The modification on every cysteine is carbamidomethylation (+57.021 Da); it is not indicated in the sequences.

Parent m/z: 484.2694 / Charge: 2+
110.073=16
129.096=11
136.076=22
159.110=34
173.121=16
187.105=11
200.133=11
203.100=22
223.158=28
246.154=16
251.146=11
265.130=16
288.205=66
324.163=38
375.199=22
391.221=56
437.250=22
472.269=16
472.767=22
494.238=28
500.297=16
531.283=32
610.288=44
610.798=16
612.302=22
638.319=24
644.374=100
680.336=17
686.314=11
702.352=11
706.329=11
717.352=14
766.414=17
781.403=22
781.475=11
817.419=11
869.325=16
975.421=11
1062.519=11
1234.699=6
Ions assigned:
110.073 → Imm-H
159.110 → a2+
187.105 → b2+
288.205 → y2+
324.163 → b3+
391.221 → y6++
437.250 → b4+
494.238 → internal-HLQD
531.283 → y4+
644.374 → y5+
680.336 → b6+
Hits:
#1 SVHLQDLR 98%
Chemical formula: C41H70N14O13; Theoretical neutral mass: 966.5247 Da; Matched intensity: 46%; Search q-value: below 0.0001; Order not fixed by the main ion series: S1-V2, Q5-D6, L7-R8

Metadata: The biological material was derived from Cyprinus carpio. Mucus solubilized in urea/thiourea/CHAPS lysis buffer, sonicated; 1D SDS-PAGE, silver staining, in-gel trypsin digestion; nano-LC on a 25 cm PepMap C18 column, TripleTOF 5600+ with IDA library runs and SWATH quantification. Sample details: material: skin mucus; treatment: non-exposed control; group: non-exposed control. The peptides come from proteins digested with trypsin. For these measurements the instrument was TripleTOF 5600.